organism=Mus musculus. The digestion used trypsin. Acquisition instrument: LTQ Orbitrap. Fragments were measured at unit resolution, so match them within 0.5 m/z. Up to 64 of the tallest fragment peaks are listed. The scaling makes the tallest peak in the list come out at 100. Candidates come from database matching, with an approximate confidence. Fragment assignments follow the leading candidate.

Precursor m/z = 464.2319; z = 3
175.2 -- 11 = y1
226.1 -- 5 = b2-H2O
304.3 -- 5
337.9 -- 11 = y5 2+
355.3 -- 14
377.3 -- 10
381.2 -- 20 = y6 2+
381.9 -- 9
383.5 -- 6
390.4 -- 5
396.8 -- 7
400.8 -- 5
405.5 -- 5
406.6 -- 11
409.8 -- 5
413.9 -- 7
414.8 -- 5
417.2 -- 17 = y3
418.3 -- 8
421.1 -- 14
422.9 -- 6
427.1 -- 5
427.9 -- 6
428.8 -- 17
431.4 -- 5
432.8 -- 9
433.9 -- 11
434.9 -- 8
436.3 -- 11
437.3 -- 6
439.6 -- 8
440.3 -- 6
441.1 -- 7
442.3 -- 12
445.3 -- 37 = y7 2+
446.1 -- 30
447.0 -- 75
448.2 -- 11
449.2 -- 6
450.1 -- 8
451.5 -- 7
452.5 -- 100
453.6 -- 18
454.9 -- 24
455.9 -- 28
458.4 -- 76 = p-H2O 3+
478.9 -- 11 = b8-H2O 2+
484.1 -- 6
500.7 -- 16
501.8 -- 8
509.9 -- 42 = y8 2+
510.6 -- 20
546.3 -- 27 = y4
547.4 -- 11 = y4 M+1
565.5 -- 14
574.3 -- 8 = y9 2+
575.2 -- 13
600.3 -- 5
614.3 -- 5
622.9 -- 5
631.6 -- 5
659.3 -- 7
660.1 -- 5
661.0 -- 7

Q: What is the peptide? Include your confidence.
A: ENEEKSKELER, near certain, 99%